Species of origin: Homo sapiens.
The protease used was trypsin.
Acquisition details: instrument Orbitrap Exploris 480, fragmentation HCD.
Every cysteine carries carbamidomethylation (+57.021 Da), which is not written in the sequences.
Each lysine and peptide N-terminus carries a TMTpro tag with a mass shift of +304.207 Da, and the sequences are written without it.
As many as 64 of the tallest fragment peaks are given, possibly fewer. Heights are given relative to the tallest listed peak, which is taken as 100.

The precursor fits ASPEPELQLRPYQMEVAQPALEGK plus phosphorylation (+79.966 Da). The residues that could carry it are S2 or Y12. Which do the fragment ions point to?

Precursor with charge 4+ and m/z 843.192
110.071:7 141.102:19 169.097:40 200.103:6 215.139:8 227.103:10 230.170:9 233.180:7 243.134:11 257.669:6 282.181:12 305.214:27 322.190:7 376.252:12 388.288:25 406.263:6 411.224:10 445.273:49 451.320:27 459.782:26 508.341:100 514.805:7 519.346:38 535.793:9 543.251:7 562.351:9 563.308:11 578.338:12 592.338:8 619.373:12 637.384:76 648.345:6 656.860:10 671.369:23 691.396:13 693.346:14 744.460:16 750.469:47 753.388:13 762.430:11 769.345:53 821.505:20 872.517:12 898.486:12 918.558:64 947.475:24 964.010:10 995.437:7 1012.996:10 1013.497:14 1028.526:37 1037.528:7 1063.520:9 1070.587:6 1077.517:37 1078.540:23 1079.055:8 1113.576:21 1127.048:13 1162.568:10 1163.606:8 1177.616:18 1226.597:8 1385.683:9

Localized to S2: AS(ph)PEPELQLRPYQMEVAQPALEGK. Localization to S2 is in line with b10^2 at 753.388, b4 at 769.345 and b6 at 995.437; localization to Y12 is not.

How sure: confident
Annotated peaks: 141.102 [int PA-CO], 169.097 [int PA], 200.103 [int AQ], 215.139 [int EL-CO], 227.103 [int PE], 243.134 [int EL], 282.181 [int PAL], 305.214 [tag ion], 376.252 [b1], 411.224 [int PALE], 445.273 [b2-H3PO4], 451.320 [y1], 459.782 [y6^2], 508.341 [y2], 514.805 [y7-H2O^2], 543.251 [b2], 619.373 [y3-H2O], 637.384 [y3], 671.369 [b4-H3PO4], 750.469 [y4], 753.388 [b10^2], 769.345 [b4], 821.505 [y5], 898.486 [b13-H3PO4^2], 918.558 [y6], 947.475 [b13^2], 964.010 [b14-H3PO4^2], 995.437 [b6], 1012.996 [b14^2], 1013.497 [b14^2 13C], 1028.526 [b15-H3PO4^2], 1077.517 [b15^2], 1113.576 [b17-H3PO4^2], 1127.048 [b16^2], 1162.568 [b17^2], 1177.616 [b18-H3PO4^2], 1226.597 [b18^2]